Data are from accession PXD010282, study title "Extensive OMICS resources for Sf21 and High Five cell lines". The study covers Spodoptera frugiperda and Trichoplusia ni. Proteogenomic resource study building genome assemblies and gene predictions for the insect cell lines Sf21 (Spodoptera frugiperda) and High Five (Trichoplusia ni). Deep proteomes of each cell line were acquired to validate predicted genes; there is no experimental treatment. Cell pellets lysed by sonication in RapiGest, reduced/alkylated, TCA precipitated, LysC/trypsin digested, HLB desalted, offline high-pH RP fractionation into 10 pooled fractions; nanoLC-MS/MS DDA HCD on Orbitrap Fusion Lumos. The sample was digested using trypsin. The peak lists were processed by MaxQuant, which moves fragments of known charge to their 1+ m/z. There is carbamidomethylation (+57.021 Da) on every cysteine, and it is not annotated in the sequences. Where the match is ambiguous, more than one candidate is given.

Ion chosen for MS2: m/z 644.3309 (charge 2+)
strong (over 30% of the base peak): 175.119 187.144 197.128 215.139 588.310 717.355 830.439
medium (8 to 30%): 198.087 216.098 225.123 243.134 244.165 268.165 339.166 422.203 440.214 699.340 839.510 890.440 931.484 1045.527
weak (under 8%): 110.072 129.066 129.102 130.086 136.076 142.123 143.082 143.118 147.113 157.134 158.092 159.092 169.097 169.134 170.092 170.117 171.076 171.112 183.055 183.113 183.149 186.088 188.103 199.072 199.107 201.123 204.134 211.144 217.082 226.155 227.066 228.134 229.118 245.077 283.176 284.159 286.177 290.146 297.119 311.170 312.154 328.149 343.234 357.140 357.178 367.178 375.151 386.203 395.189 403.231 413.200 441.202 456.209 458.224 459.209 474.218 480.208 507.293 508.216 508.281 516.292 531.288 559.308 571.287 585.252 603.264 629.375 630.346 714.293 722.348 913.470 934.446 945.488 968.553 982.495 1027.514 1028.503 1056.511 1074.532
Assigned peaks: y1+ +R at 175.119, y2+ +D at 290.146, y3+ +L at 403.231, y4+ +Q at 531.288, y5+ +G at 588.310, y6+ +E at 717.355, y7+ +L at 830.439, y8+ +T at 931.484, y9+ +N at 1045.527, b2+ +EI at 243.134, b3+ +N at 357.178, b4+ +T at 458.224, y1-NH3+ at 158.092, y3-NH3+ at 386.203, y5-NH3+ at 571.287, y6-H2O+ at 699.340, y8-H2O+ at 913.470, y9-H2O+ at 1027.514, y9-NH3+ at 1028.503, b2-H2O+ at 225.123, b3-H2O+ at 339.166, b4-H2O+ at 440.214, b4-NH3+ at 441.202, a2+ at 215.139, internal-GQ at 186.088, internal-NT-CO at 188.103, internal-NT-H2O at 198.087, internal-LD-CO at 201.123, internal-NT at 216.098, internal-IN at 228.134, internal-LD at 229.118
Peptide call: EINTLEGQLDR
P(correct): 99%
PTMs: none
Chemical formula: C53H90N16O21
Precursor error: +0.5 ppm
Share of listed intensity explained: 51%
Cleavages seen: 9 of 10
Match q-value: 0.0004